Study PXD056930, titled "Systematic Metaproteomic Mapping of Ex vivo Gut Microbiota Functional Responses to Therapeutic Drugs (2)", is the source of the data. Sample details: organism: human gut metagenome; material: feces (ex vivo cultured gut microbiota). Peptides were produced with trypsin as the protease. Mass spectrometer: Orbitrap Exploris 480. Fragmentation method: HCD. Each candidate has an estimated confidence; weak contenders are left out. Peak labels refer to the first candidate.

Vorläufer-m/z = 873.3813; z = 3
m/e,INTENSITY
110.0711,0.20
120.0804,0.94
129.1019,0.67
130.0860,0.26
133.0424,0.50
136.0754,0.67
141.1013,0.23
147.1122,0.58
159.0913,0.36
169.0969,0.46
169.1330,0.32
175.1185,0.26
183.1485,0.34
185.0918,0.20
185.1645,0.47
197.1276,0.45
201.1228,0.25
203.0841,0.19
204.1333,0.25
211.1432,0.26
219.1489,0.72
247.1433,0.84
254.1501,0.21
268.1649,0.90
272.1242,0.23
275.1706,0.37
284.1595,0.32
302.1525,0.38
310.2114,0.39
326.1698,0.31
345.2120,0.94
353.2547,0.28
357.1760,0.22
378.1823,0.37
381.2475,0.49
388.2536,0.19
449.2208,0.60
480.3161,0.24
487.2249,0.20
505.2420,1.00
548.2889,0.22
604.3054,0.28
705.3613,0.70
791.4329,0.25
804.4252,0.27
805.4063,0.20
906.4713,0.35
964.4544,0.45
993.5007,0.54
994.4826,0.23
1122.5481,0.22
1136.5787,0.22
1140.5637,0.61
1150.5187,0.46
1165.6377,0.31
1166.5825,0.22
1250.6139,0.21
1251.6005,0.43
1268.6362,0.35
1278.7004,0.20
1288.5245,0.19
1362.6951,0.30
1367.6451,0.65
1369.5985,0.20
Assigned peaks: y1 = 147.1122, y3 = 345.2120, y4 = 505.2420, y5 = 604.3054, y6 = 705.3613, y7 = 804.4252, y8 = 964.4544, y10 = 1150.5187, b2 = 247.1433, b3 = 378.1823, b4 = 449.2208, b5 = 548.2889, y1-H2O = 129.1019, y1-NH3 = 130.0860, a2 = 219.1489, int(VSP) = 284.1595, int(VMA) = 302.1525, int(PLD) = 326.1698, imm F = 120.0804, imm C(cam) = 133.0424
Proposed sequence: FVMAVSPLDC[Carbamidomethyl]MGC[Carbamidomethyl]GEC[Carbamidomethyl]VTVC[Carbamidomethyl]PTK [confident, 99%]
Mods: carbamidomethylation on C10, carbamidomethylation on C13, carbamidomethylation on C16 and carbamidomethylation on C20
Error: +1.7 ppm
Matched intensity: 43%
Backbone bonds with an ion: 12 of 22
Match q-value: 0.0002